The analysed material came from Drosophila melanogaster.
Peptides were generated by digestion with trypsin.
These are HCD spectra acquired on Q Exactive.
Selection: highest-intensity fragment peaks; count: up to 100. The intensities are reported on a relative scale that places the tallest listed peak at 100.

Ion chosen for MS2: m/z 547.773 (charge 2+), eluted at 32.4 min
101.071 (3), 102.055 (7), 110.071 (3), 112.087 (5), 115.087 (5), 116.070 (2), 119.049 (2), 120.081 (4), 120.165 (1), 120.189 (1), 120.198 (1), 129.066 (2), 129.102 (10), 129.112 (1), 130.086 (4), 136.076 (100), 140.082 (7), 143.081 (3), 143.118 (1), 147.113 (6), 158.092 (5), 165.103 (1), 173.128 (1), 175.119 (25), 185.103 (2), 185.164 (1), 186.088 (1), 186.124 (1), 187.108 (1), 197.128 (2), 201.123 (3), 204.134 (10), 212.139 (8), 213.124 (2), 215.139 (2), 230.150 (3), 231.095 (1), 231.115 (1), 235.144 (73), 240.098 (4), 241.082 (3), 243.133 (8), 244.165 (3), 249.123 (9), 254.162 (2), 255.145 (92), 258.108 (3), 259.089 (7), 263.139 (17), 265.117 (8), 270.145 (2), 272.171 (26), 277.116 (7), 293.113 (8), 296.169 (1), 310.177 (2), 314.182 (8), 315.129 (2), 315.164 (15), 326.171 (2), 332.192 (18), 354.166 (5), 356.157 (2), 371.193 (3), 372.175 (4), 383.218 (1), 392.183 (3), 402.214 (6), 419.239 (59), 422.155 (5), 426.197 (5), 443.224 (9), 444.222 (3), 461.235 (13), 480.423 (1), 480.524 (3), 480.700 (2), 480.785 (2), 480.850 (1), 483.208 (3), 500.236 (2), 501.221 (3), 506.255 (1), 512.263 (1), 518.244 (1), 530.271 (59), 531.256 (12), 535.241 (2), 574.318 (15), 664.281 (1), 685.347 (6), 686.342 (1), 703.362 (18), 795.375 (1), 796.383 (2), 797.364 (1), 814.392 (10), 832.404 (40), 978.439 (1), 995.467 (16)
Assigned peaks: 101.071 imm Q | 102.055 imm E | 129.102 y1-H2O+ | 130.086 y1-NH3+ | 136.076 imm Y | 147.113 y1+ | 158.092 internal QG-CO | 186.088 internal QG | 186.124 y2-H2O+ | 187.108 y2-NH3+ | 204.134 y2+ | 215.139 internal EL-CO | 235.144 a2+ | 240.098 internal EQ-H2O | 243.133 internal EL | 258.108 internal EQ | 263.139 b2+ | 265.117 internal YE-CO | 293.113 internal YE | 314.182 y3-H2O+ | 315.129 internal EQG | 315.164 y3-NH3+ | 332.192 y3+ | 354.166 internal EEL-H2O | 371.193 internal LEQ | 372.175 internal EEL | 392.183 b3+ | 422.155 internal YEE | 443.224 y4-H2O+ | 461.235 y4+ | 500.236 internal ELEQ | 501.221 internal EELE | 535.241 internal YEEL | 574.318 y5+ | 685.347 y6-H2O+ | 686.342 y6-NH3+ | 703.362 y6+ | 814.392 y7-H2O+ | 832.404 y7+ | 978.439 y8-NH3+ | 995.467 y8+
Interpretation: VYEELEQGK [99%]
Modified residues: none
Monoisotopic mass: 1093.5292 Da
Matched intensity: 53%
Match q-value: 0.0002